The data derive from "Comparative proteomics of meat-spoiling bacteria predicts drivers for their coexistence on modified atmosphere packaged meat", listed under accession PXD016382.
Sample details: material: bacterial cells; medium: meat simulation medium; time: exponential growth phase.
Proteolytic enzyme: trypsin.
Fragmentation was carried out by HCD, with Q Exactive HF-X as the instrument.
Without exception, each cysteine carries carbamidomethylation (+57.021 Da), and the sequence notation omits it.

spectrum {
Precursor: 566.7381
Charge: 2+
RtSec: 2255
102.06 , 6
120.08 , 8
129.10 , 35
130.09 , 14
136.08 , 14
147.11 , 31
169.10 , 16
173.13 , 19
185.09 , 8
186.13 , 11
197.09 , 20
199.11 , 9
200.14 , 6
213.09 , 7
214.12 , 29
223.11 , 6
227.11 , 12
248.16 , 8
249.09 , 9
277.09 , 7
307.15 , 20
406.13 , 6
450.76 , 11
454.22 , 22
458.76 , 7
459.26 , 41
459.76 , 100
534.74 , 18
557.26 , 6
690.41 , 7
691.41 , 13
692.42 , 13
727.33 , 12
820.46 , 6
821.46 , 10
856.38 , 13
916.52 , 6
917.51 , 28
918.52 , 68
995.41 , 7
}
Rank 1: M[+15.9949]EECIFCK
Estimated confidence: 90%
Formula: C46H73N11O16S3
Calculated mass: 1131.4399 Da
Explained intensity: 30%
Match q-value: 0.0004
Source protein: HIT family protein (RAK27_15615, A0AAW9KD90)
Protein positions: 1-8
Organism: Carnobacterium maltaromaticum
Measured neutral mass: 1131.462 Da
Residues whose order the peaks leave open: M1-E2, C4-I5
Labelled peaks: immonium E at 102.06 | immonium F at 120.08 | y1-H2O at 129.10 | y1-NH3 at 130.09 | y1 at 147.11 | b2-CH4SO at 213.09 | a2 at 249.09 | b2 at 277.09 | y2 at 307.15 | b3 at 406.13 | y3 at 454.22 | p-CH4SO 2+ at 534.74 | y5 at 727.33 | y6 at 856.38